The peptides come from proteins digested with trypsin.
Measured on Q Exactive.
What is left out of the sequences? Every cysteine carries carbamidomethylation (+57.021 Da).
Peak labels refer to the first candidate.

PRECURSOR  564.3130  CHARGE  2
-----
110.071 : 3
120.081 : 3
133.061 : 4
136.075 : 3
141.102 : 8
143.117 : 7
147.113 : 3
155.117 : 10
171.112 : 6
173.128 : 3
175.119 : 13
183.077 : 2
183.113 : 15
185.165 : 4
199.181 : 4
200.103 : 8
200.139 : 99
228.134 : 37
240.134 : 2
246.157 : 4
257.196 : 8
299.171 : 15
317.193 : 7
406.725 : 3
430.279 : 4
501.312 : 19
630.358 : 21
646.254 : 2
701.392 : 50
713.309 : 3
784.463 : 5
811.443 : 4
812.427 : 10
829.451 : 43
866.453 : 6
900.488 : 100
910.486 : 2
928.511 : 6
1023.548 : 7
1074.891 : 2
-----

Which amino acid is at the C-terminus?
It is arginine (R).

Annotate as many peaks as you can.
175.119 → y(1)
246.157 → y(2)
317.193 → y(3)
430.279 → y(4)
501.312 → y(5)
630.358 → y(6)
701.392 → y(7)
829.451 → y(8)
900.488 → y(9)
228.134 → b(2)
299.171 → b(3)
812.427 → y(8)-NH3
200.139 → a(2)
200.103 → int AQ

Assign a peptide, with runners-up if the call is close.
NIAQAEALAAR, probability 99%

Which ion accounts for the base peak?
m/z 900.488 is assigned as y(9), that is, the last 9 residues (AQAEALAAR), charge 1+.